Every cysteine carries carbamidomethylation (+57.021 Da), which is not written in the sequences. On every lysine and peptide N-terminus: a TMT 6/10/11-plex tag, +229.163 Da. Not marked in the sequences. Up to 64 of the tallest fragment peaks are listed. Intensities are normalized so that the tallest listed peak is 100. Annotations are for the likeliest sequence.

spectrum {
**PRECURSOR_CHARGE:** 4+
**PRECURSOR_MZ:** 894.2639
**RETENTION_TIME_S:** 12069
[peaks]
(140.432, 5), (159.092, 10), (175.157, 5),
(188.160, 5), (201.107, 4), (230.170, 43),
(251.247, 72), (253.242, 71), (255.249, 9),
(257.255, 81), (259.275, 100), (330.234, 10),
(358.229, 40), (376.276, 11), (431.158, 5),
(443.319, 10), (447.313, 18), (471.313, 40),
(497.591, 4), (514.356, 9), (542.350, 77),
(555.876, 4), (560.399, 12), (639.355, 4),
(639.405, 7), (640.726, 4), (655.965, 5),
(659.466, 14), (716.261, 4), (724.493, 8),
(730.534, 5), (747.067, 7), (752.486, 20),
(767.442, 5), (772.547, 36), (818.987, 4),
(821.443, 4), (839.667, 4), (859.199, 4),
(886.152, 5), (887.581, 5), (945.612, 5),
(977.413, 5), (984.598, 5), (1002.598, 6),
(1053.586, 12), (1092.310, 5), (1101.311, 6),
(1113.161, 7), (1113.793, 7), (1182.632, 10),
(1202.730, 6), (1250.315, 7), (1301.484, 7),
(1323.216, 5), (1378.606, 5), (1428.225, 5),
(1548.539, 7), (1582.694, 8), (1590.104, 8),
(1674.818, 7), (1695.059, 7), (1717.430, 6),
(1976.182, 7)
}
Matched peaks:
ion	m/z
W immonium	159.092
tag ion	230.170
y_4++	330.234
b_1	358.229
y_1	376.276
int. WDE	431.158
a_2	443.319
y_2	447.313
b_2	471.313
a_3	514.356
b_3	542.350
y_3	560.399
b_4	639.405
y_4	659.466
a_5	724.493
b_5	752.486
y_5	772.547
y_6	887.581
y_7-H2O	984.598
y_7	1002.598
b_7	1053.586
b_8	1182.632
What it could be:
1) QLAPIWDELGEKFNDKDDIVIAK, 99%
Modifications: only the fixed ones; Calculated mass: 3573.0266 Da; Mass error: -0.0 ppm; Intensity explained: 43%; Bond coverage: 14 of 22; Measured neutral mass: 3573.026 Da

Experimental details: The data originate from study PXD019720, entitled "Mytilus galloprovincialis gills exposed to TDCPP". Taxon: Mytilus galloprovincialis. Experimental condition: run type: fraction series; material: gills; mixed conditions: control, solvent control (acetone) and TDCPP 10 µg/L at 7 and 28 days; extract: high pH reversed-phase peptide fraction; fraction: fraction 5. Protein digestion was performed with trypsin. What were the spectra measured on? LTQ Orbitrap Elite.